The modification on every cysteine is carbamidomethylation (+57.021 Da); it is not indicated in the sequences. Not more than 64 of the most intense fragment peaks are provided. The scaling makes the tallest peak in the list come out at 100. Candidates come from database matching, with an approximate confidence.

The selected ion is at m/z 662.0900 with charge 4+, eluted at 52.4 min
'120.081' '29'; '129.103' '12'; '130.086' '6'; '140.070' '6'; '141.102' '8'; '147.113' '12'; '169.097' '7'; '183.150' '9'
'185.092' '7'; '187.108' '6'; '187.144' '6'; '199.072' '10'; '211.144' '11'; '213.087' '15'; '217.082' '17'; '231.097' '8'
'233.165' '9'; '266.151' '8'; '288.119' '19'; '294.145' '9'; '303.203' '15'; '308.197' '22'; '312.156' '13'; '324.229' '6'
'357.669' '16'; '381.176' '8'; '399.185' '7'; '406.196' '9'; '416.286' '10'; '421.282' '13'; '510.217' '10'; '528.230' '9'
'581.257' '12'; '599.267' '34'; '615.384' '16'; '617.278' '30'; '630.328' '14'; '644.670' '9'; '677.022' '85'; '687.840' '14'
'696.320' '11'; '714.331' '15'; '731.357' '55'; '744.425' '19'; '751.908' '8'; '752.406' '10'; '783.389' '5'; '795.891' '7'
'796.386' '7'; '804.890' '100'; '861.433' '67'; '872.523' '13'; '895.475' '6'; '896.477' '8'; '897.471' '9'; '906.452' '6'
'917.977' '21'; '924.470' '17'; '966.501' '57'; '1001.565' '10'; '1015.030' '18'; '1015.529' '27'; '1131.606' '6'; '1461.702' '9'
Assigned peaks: immonium F 120.08, y1-H2O 129.10, y1-NH3 130.09, int AP-CO 141.10, y1 147.11, int AP 169.10, int PL-CO 183.15, int VS 187.11, int SE-H2O 199.07, int PL 211.14, b2-H2O 213.09, int SE 217.08, b2 231.10, int APP 266.15, int SEA 288.12, y3 303.20, y6^2+ 308.20, b3-H2O 312.16, int PLL 324.23, b4-H2O 399.19, y4 416.29, int PPLL 421.28, b5-H2O 528.23, b6-H2O 599.27, y6 615.38, b6 617.28, y11^2+ 630.33, y17^3+ 644.67, y18^3+ 677.02, y12^2+ 687.84, b7-H2O 696.32, b7 714.33, y13^2+ 731.36, y7 744.43, y14-H2O^2+ 795.89, y14-NH3^2+ 796.39, y14^2+ 804.89, y15^2+ 861.43, y8 872.52, a9 896.48, b9-H2O 906.45, y16^2+ 917.98, b9 924.47, y17^2+ 966.50, y9 1001.57, y18^2+ 1015.03, y18^2+ M+1 1015.53, y13 1461.70
Sequence: ETVSEAPPLLFSDEEEKEAQLGVK (good, 90%)
Modified residues: none
Precursor error: +7.2 ppm
Stretches of unproven order: E1-T2, V3-A6, A19-Q20, G22-V23

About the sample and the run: The sample was taken from Homo sapiens. Proteolytic enzyme: trypsin. Frag. method: HCD.